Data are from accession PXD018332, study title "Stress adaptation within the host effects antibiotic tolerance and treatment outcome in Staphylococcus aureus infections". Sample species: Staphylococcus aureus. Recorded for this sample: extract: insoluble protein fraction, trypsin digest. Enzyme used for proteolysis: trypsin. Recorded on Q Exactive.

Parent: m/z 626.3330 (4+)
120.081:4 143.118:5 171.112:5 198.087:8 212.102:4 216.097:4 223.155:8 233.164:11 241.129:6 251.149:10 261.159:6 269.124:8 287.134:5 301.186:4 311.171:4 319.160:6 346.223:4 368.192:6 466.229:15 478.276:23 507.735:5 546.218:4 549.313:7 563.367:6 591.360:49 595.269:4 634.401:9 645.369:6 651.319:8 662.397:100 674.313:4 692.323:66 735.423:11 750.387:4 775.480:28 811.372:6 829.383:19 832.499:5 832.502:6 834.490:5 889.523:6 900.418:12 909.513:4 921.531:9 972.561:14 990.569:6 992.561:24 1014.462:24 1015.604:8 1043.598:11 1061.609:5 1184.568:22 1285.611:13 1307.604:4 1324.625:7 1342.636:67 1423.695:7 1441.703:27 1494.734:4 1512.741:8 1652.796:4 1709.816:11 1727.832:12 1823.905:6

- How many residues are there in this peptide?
  25 residues long.

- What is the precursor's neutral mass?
  Neutral mass = 4 × (m/z − 1.00728) = 2501.303 Da.

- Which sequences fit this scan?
  HILNLAIGGTAVGTGINAHPEFGDK
Certainty: 99%
Alternative assignments: none

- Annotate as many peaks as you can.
  120.081,F immonium
143.118,int IG-CO
171.112,int IG
198.087,int GGT-H2O
216.097,int GGT
223.155,a2
251.149,b2
287.134,int GGTA
319.160,y3
346.223,b3-H2O
466.229,y4
478.276,b4
507.735,y9++
546.218,int PEFGD
563.367,a5
591.360,b5
595.269,y5
634.401,a6
645.369,b6-NH3
662.397,b6
674.313,y6-H2O
692.323,y6
775.480,b7
811.372,y7-H2O
829.383,y7
832.502,b8
889.523,b9
900.418,y8
972.561,b10-H2O
990.569,b10
1014.462,y9
1043.598,b11-H2O
1061.609,b11
1184.568,y11
1285.611,y12
1324.625,y13-H2O
1342.636,y13
1423.695,y14-H2O
1441.703,y14
1494.734,y15-H2O
1512.741,y15
1652.796,y17-H2O
1709.816,y18-H2O
1727.832,y18

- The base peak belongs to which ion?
  The ion b6 gives the peak at m/z 662.397; it corresponds to the first 6 residues (HILNLA), charge 1+.

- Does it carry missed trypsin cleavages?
  None were missed.